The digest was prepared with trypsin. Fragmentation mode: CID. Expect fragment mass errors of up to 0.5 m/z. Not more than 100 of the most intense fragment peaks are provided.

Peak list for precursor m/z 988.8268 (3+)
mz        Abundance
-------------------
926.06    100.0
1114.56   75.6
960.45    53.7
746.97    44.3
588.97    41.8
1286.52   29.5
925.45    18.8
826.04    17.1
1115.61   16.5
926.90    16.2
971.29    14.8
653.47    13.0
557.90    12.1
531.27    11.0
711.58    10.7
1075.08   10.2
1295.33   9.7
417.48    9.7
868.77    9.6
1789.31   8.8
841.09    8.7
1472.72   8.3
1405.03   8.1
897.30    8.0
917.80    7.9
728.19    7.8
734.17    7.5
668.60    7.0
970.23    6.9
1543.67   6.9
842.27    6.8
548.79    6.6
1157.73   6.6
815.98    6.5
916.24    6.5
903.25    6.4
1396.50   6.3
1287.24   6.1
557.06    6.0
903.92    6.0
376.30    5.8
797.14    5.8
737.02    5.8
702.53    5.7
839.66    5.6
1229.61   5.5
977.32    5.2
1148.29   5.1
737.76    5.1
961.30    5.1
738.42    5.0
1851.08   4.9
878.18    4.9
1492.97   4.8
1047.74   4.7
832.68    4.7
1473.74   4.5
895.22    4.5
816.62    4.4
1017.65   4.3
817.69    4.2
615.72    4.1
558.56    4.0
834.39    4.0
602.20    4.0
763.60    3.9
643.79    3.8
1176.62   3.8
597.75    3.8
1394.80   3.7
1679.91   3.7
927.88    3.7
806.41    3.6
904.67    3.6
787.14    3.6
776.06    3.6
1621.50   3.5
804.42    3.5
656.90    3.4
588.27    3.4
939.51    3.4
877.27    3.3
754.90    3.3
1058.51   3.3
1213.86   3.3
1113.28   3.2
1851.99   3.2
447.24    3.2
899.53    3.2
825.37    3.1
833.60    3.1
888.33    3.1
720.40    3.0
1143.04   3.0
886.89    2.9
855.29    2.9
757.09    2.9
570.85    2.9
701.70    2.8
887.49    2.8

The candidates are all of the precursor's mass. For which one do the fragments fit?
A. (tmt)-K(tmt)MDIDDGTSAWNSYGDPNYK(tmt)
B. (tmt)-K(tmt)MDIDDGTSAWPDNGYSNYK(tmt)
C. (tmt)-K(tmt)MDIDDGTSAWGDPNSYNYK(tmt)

C

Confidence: very strong, 99%
Peak identities: 376.30 -> y1+, 417.48 -> b3++, 531.27 -> b5++, 557.90 -> y7++, 588.97 -> b6++, 653.47 -> y3+, 711.58 -> b9++, 737.02 -> y10++, 746.97 -> b10++, 815.98 -> y12++, 868.77 -> b12++, 926.06 -> b13++, 1017.65 -> y6+, 1075.08 -> b16++, 1114.56 -> y7+, 1115.61 -> y7+ 13C, 1176.62 -> b6+, 1229.61 -> y8+, 1286.52 -> y9+, 1295.33 -> b19++, 1472.72 -> y10+, 1473.74 -> y10+ 13C, 1492.97 -> b10+, 1543.67 -> y11+, 1851.08 -> b13+, 1851.99 -> b13+ 13C